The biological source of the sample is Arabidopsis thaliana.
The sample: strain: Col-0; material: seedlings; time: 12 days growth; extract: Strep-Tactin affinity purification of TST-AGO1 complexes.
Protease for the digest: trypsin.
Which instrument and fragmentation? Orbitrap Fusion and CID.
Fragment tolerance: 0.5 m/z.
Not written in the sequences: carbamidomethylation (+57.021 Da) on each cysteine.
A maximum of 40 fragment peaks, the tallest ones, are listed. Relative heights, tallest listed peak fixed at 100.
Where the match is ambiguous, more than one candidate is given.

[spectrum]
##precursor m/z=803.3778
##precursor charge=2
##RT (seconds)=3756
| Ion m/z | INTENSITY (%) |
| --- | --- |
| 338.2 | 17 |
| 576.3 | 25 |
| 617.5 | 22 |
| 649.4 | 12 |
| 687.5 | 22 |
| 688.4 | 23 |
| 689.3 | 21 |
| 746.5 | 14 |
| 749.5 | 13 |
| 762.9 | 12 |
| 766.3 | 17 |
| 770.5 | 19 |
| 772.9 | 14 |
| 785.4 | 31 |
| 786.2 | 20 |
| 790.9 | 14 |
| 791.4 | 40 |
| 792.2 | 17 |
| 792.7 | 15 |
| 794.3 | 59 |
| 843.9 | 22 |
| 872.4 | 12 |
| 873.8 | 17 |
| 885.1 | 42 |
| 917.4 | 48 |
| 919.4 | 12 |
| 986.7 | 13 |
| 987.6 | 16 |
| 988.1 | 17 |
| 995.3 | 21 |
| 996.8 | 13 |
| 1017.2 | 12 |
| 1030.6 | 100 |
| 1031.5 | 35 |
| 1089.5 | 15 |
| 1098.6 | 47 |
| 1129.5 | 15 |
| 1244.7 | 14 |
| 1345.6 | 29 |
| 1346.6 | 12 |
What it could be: {"FLTDVIDDYGEYR": "99%"}
Molecular formula: C73H104N16O25 | Calculated monoisotopic mass: 1604.7359 Da | Matched intensity: 47% | Cleavages seen: 7 of 12 | Observed mass: 1604.741 Da | Order not fixed by the main ion series: F1-L2, Y9-E11, Y12-R13
Assigned peaks: 338.2: y2 | 576.3: b5 | 687.5: y5 | 785.4: y6-NH3 | 786.2: y6-NH3+i | 794.3: parent-H2O(2+) | 917.4: y7 | 919.4: b8 | 1030.6: y8 | 1031.5: y8+i | 1129.5: y9 | 1244.7: y10 | 1345.6: y11 | 1346.6: y11+i